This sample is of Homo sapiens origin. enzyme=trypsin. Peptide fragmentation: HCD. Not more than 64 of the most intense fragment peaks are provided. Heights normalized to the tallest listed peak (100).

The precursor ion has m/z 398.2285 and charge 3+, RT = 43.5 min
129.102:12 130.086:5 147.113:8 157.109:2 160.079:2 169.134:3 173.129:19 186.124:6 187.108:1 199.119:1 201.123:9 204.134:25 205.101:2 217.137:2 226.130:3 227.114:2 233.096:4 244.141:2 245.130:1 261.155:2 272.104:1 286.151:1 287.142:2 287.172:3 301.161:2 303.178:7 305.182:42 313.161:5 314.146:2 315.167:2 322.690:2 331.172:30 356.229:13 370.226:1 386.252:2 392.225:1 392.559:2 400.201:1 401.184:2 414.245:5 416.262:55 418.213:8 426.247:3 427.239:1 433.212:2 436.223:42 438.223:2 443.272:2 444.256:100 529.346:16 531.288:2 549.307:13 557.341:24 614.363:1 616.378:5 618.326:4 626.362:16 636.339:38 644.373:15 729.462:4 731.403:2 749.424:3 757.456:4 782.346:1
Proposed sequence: RSSLLSLMTGK, high
Precursor mass error: -0.7 ppm; Explained intensity: 91%; Bond coverage: 9 of 10; From protein: Rab11 family-interacting protein 1 (RAB11FIP1, Q6WKZ4); Organism: Homo sapiens; Residues the ladder does not order: R1-S2
Assignments: 444.26 -> b4 | 416.26 -> a4 | 305.18 -> y3 | 436.22 -> y4 | 636.34 -> y6 | 331.17 -> b3 | 204.13 -> y2 | 557.34 -> b5 | 173.13 -> internal SL-CO | 626.36 -> b6-H2O | 529.35 -> a5 | 644.37 -> b6 | 549.31 -> y5 | 129.10 -> y1-H2O | 201.12 -> internal SL | 147.11 -> y1 | 418.21 -> y4-H2O | 303.18 -> a3 | 186.12 -> y2-H2O | 616.38 -> a6 | 130.09 -> y1-NH3 | 313.16 -> b3-H2O | 618.33 -> y6-H2O | 729.46 -> a7 | 757.46 -> b7 | 233.10 -> internal MT | 426.25 -> b4-H2O | 287.17 -> y3-H2O | 749.42 -> y7 | 226.13 -> b2-H2O | 244.14 -> b2 | 205.10 -> internal MT-CO | 217.14 -> internal LM-CO | 314.15 -> b3-NH3 | 433.21 -> internal SLMT | 322.69 -> b6 2+ | 227.11 -> b2-NH3 | 245.13 -> internal LM | 370.23 -> b7-H2O 2+ | 187.11 -> y2-NH3 | 392.23 -> precursor-H2O 3+